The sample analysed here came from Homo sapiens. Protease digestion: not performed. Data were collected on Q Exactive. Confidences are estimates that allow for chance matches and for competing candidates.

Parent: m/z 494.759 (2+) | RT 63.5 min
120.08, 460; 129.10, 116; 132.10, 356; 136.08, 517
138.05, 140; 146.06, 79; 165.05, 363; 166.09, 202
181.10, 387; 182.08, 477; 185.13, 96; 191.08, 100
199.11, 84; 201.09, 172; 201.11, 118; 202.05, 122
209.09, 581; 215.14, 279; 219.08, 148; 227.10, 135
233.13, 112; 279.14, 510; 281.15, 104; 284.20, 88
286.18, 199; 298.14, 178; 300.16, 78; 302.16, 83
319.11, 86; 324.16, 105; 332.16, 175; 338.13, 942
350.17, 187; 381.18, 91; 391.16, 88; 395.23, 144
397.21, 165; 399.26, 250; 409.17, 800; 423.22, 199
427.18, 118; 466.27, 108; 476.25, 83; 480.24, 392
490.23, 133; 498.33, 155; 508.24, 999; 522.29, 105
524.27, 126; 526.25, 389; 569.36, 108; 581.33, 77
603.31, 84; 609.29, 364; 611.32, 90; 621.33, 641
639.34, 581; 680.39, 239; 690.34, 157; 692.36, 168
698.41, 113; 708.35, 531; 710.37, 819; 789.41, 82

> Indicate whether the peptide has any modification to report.
Affirmative: oxidation on M8.

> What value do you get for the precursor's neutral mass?
In daltons, 987.503, from (m/z − 1.00728) × 2.

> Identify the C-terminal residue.
Leucine or isoleucine (L/I).

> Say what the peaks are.
132.10 (y1), 279.14 (y2), 350.17 (y3), 227.10 (b2), 427.18 (b4), 526.25 (b5), 639.34 (b6), 710.37 (b7), 215.14 (y2-CH4SO), 286.18 (y3-CH4SO), 332.16 (y3-H2O), 399.26 (y4-CH4SO), 498.33 (y5-CH4SO), 569.36 (y6-CH4SO), 698.41 (y7-CH4SO), 209.09 (b2-H2O), 338.13 (b3-H2O), 409.17 (b4-H2O), 508.24 (b5-H2O), 621.33 (b6-H2O), 692.36 (b7-H2O), 199.11 (a2), 185.13 (LA internal), 201.09 (EA internal), 219.08 (AM(ox) internal), 284.20 (AVL internal), 298.14 (PEA internal), 300.16 (EAV internal), 397.21 (PEAV internal), 581.33 (PEAVLA internal)

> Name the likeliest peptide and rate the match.
  EPEAVLAM(ox)L (confidence 99%)

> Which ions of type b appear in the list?
b2, b4, b5, b6 and b7.

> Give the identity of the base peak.
You are looking at b5-H2O at m/z 508.24, which corresponds to the first 5 residues (EPEAV), charge 1+ after loss of water.